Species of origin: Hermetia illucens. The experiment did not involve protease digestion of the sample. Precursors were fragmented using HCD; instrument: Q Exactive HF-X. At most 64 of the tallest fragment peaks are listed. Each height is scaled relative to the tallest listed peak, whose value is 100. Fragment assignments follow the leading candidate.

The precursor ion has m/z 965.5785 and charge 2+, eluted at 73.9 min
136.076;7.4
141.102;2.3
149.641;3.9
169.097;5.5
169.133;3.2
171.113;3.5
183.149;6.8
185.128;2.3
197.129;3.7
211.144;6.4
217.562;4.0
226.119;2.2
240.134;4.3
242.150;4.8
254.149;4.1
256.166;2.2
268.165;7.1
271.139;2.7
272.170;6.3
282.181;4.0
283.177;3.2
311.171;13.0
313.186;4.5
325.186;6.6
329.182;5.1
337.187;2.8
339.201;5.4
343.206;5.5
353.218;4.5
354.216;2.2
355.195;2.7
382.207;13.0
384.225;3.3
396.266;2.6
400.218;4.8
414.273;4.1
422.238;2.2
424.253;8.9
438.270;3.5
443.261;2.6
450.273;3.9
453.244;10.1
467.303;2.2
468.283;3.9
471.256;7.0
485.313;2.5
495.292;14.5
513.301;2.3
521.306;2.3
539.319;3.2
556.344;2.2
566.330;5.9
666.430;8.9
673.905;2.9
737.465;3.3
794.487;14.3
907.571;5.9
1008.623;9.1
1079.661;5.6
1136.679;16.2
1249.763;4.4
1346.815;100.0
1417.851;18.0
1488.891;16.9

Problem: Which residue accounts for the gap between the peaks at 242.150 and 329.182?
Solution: Delta = 87.032; match: serine (S) (residue mass 87.032).

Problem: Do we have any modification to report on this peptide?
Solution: The answer is no.

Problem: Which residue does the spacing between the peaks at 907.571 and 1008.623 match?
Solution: gap=101.052; residue=threonine (T); residue mass=101.048

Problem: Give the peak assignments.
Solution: 272.170 y2; 343.206 y3; 666.430 y6; 737.465 y7; 907.571 y9; 1008.623 y10; 1079.661 y11; 1249.763 y13; 1346.815 y14; 673.905 y14(2+); 1417.851 y15; 1488.891 y16; 171.113 b2; 242.150 b3; 329.182 b4; 513.301 b6; 794.487 b9; 1136.679 b13; 311.171 b4-H2O; 424.253 b5-H2O; 495.292 b6-H2O; 566.330 b7-H2O; 141.102 int(AP-CO); 169.097 int(AP); 183.149 int(PL-CO); 185.128 int(IA); 211.144 int(PL); 226.119 int(GAP); 240.134 int(AAP); 256.166 int(IAA); 268.165 int(PLG); 282.181 int(APL); 339.201 int(APLG); 353.218 int(IAAP)

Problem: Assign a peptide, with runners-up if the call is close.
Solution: LGASIAAPLGATIGAPLLAPR
Assignment confidence: 0.99
Not ruled out: none in contention

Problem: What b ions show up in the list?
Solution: b2, b3, b4, b6, b9 and b13.

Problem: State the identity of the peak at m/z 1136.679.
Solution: The identity of the m/z 1136.679 peak is b13: the first 13 residues (LGASIAAPLGATI), charge 1+.

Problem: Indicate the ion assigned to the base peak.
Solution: m/z 1346.815 is due to y14, that is, the last 14 residues (PLGATIGAPLLAPR), charge 1+.

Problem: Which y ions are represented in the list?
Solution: y2, y3, y6, y7, y9, y10, y11, y13, y14, y15 and y16.